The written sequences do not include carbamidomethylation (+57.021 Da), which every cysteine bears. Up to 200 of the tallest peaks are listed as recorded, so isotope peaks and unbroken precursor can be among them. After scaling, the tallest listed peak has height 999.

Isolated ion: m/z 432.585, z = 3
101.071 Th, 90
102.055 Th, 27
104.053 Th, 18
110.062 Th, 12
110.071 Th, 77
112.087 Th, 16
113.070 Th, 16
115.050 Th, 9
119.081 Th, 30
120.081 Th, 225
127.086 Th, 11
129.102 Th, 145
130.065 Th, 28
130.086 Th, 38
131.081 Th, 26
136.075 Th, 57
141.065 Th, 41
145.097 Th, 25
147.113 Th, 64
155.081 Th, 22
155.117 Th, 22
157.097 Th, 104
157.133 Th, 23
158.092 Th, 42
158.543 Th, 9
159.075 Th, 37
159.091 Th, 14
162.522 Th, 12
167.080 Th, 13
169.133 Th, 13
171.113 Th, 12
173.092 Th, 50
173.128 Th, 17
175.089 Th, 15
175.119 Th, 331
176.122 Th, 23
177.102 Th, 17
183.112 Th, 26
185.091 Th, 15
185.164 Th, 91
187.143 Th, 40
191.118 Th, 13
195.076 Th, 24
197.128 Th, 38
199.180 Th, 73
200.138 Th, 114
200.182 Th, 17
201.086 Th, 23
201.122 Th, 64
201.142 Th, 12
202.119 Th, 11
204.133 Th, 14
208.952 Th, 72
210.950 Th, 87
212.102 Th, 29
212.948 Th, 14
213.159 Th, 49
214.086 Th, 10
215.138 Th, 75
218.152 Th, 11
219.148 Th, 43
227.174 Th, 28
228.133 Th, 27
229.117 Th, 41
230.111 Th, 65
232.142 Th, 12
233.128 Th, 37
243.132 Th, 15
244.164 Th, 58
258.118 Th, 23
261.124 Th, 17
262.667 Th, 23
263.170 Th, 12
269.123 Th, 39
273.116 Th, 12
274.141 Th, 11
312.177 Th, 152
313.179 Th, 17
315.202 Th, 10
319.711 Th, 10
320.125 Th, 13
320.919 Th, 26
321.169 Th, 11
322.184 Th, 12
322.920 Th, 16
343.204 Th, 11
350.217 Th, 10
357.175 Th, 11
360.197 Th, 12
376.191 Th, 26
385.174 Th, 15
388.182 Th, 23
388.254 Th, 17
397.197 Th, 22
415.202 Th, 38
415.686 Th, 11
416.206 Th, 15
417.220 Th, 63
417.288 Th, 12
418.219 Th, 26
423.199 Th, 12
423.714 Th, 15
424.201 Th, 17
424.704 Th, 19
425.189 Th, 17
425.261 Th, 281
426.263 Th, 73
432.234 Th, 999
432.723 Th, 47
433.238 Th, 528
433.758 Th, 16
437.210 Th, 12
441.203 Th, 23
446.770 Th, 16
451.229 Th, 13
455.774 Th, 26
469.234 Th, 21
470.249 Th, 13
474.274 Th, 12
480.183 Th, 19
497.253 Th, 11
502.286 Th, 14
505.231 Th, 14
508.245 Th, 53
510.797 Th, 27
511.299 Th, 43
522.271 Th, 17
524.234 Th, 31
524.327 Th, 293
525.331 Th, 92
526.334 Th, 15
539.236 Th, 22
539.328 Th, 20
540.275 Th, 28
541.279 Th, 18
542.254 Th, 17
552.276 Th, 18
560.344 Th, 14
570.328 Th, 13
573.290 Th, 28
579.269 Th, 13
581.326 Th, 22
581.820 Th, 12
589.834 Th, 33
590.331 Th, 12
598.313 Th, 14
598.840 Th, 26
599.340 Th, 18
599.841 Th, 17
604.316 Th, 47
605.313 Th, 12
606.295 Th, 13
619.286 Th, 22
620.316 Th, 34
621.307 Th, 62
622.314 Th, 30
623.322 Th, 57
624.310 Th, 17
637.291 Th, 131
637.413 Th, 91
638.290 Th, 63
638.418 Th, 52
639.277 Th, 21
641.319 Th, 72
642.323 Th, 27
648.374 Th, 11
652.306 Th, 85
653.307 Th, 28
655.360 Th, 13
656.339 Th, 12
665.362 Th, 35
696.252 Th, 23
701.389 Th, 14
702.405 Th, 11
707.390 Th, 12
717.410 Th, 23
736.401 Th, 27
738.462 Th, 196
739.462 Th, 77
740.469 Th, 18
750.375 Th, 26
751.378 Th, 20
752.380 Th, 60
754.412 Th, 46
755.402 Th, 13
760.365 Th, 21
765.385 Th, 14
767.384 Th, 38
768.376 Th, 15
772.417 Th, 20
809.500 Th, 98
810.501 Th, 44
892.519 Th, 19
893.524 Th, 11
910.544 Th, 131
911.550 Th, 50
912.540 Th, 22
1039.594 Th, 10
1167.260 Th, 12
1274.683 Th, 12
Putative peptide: VGTQTATIVLHR [0.99]
Modifications: none | Intensity explained: 41% | Bond coverage: 10 of 11 | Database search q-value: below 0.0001 | Order not fixed by the main ion series: T3-Q4
Annotated peaks: Q immonium = 101.07 | H immonium = 110.07 | R-NH3 immonium = 112.09 | a2 = 129.10 | GT-CO internal = 131.08 | GT-H2O internal = 141.07 | TA-CO internal = 145.10 | TA-H2O internal = 155.08 | b2 = 157.10 | y1-NH3 = 158.09 | GT internal = 159.08 | TA internal = 173.09 | y1 = 175.12 | y1+i = 176.12 | IV-CO internal = 185.16 | TI-CO internal = 187.14 | TI-H2O internal = 197.13 | TQ-CO internal = 202.12 | TQ-H2O internal = 212.10 | IV internal = 213.16 | TI internal = 215.14 | TQ internal = 230.11 | y4^2 = 262.67 | y4^2+i = 263.17 | TAT internal = 274.14 | y2 = 312.18 | y2+i = 313.18 | VLH internal = 350.22 | GTQT internal = 388.18 | y3 = 425.26 | y3+i = 426.26 | y8-H2O^2 = 446.77 | y8^2 = 455.77 | b5-H2O = 469.23 | y9-H2O^2 = 510.80 | y4 = 524.33 | y4+i = 525.33 | y4+2i = 526.33 | b6-H2O = 540.28 | b6-H2O+i = 541.28 | y10^2 = 570.33 | y11-H2O^2 = 589.83 | y11-H2O^2+i = 590.33 | y11^2 = 598.84 | y11^2+i = 599.34 | y11^2+2i = 599.84 | y5 = 637.41 | y5+i = 638.42 | b7-H2O = 641.32 | b7-H2O+i = 642.32 | parent^2 = 648.37 | y6 = 738.46 | y6+i = 739.46 | y6+2i = 740.47 | b8-H2O = 754.41 | b8 = 772.42 | y7 = 809.50 | y7+i = 810.50 | y8 = 910.54 | y8+i = 911.55

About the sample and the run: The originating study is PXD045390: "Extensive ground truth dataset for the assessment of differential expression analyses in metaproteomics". Proteins were digested with trypsin. Instrument used: Orbitrap Exploris 480. Fragmentation used: HCD.